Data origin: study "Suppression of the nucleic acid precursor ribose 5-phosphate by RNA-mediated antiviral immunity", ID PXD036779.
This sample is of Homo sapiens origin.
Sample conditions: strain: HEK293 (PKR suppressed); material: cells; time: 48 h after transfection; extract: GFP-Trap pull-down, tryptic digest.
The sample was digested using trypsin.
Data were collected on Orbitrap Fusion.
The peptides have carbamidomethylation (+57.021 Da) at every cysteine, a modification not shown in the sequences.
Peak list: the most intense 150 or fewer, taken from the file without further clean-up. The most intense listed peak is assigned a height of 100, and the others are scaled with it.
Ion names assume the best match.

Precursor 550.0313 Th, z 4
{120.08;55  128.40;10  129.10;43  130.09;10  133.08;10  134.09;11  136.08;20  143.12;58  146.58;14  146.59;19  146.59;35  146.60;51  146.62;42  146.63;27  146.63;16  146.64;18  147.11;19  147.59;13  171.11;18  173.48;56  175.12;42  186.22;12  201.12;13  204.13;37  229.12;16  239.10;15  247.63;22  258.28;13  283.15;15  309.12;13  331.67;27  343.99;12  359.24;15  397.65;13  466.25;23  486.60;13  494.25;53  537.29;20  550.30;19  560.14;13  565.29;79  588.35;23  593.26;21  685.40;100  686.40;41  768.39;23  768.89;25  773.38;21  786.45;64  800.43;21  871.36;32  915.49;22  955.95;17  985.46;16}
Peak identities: 120.08 (immonium F), 129.10 (y(1)-H2O), 130.09 (y(1)-NH3), 147.11 (y(1)), 204.13 (y(2)), 247.63 (b(4)++), 283.15 (b(5)++), 331.67 (b(6)++), 466.25 (a(4)), 494.25 (b(4)), 537.29 (a(5)), 565.29 (b(5)), 768.39 (y(14)++), 768.89 (y(14)++ 13C), 773.38 (b(14)++)
Best candidate: HRAEAPPLEREDSGTFSLGK
Match confidence: 0.90
Theoretical neutral mass: 2196.0923 Da
Error: +1.7 ppm
Intensity explained: 32%
Protein's organism: Homo sapiens
Neutral mass: 2196.096 Da